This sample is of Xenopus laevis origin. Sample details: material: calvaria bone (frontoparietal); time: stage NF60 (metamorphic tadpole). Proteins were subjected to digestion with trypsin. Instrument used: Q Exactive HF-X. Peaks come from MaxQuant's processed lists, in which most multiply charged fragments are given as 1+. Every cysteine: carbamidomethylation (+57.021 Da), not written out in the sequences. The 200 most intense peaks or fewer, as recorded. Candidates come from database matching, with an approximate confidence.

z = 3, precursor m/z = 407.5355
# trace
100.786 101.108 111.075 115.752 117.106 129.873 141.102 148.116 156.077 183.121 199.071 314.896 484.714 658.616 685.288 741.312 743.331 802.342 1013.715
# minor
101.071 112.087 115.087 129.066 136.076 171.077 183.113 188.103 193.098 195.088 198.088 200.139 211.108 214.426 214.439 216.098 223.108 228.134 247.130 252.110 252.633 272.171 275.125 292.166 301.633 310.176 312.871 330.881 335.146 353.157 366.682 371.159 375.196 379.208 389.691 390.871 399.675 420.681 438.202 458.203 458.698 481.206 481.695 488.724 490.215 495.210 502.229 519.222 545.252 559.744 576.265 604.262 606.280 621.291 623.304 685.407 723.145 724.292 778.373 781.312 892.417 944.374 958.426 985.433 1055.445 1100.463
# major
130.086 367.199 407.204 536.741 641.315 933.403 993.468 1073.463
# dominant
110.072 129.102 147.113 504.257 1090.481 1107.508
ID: INTNHHHGYK
How sure: very strong, 99%
Modified residues: none
Elemental formula: C53H77N19O15
Matched intensity: 63%
Cleavages seen: 9 of 9
Observed mass: 1219.585 Da
Specificity: one end was not made by the enzyme
Fragment annotation:
m/z 129.102: y1-H2O
m/z 110.072: imm. H
m/z 1090.481: y9-NH3
m/z 147.113: y1
m/z 1107.508: y9
m/z 504.257: y4
m/z 367.199: y3
m/z 130.086: y1-NH3
m/z 993.468: y8
m/z 641.315: y5
m/z 310.176: y2
m/z 892.417: y7
m/z 216.098: int(NT)
m/z 275.125: int(HH)
m/z 136.076: imm. Y
m/z 778.373: y6
m/z 389.691: y6++
m/z 188.103: int(NT-CO)
m/z 545.252: y9-H2O++
m/z 195.088: int(HG)
m/z 488.724: y8-NH3++
m/z 438.202: y7-NH3++
m/z 211.108: b2-NH3
m/z 353.157: int(TNH)
m/z 200.139: a2
m/z 252.110: int(NH)
m/z 228.134: b2
m/z 495.210: int(HHGY)
m/z 490.215: int(TNHH)
m/z 252.633: y4++
m/z 198.088: int(NT-H2O)
m/z 335.146: int(TNH-H2O)
m/z 292.166: y2-H2O
m/z 247.130: int(HH-CO)
m/z 101.108: imm. K
m/z 111.075: imm. H isotope
m/z 148.116: y1 isotope